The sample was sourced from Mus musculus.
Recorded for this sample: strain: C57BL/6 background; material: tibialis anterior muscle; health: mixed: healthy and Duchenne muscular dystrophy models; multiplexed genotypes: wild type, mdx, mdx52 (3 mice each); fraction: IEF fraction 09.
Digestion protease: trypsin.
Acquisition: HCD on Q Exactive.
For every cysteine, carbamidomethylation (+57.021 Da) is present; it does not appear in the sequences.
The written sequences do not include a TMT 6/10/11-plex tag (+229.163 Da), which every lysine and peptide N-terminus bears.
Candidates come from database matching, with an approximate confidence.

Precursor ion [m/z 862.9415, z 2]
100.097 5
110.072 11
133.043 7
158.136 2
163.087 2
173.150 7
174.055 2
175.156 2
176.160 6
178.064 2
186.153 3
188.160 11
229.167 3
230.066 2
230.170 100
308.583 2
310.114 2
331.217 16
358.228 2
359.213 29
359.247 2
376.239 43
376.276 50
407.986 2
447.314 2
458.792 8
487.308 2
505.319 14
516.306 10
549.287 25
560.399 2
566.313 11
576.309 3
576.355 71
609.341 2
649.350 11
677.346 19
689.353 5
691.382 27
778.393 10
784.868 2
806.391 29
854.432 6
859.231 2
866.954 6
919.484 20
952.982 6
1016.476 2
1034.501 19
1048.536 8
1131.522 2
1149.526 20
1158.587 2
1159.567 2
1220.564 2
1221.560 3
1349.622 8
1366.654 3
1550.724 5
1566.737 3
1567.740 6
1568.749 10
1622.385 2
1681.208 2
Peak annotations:
mz,ion
230.170,whole tag
331.217,a1
359.213,b1
359.247,y1-NH3
376.276,y1
487.308,y2-H2O
505.319,y2
549.287,b2
576.355,y3
649.350,a3
677.346,b3
691.382,y4
778.393,a4
806.391,b4
854.432,p-NH3²⁺
1034.501,b6
1048.536,y7
1131.522,b7-H2O
1149.526,b7
1158.587,y8-H2O
1159.567,y8-NH3
1220.564,b8
Candidates:
1. EW[+3.9949]QELDDAEK: 90%
Molecular formula: C69[13C]8H119N15[15N]2O27
Explained intensity: 66%
Bond coverage: 8 of 9
Source protein: 26S proteasome non-ATPase regulatory subunit 2 (Psmd2, Q8VDM4)
Residues: 169-178
Species: Mus musculus
Neutral mass: 1723.868 Da
Residues the ladder does not order: L5-D6